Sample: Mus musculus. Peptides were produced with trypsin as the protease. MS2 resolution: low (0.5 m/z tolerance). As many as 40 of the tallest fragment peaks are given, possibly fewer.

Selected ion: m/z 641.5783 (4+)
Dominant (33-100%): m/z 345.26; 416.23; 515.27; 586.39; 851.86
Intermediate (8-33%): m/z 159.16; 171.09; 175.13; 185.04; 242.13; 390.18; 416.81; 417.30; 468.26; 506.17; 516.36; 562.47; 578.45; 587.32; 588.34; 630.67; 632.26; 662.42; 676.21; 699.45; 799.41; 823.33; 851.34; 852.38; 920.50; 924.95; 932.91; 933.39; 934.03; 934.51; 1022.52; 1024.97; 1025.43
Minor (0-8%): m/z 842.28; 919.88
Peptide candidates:
1. SSKSN[Deamidated]GLDC[Carbamidomethyl]VNRPVEGYLAVAAVR, 0.85
2. SSKSNGLDC[Carbamidomethyl]VN[Deamidated]RPVEGYLAVAAVR, 0.05
Modified residues: deamidation on N5 and carbamidomethylation on C9
Elemental formula: C108H179N33O37S
Calculated monoisotopic mass: 2562.2860 Da
Error: -0.8 ppm
Bond coverage: 9 of 23
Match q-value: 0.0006
Protein match: Lactotransferrin (Ltf, P08071)
Protein's organism: Mus musculus
Stretches of unproven order: S1-S4, N5-L7, D8-E15, A22-R24
Matched peaks (first sequence): y6 (586.39) | y4 (416.23) | y5 (515.27) | b16++ (851.86) | y3 (345.26) | y6 isotope (587.32) | y7 (699.45) | y5 isotope (516.36) | y1 or b2 (175.13) | b17++ (932.91) | b4 (390.18) | b15++ (823.33) | b19++ (1025.43) | y17+++ (630.67) | b16-H2O++ (842.28)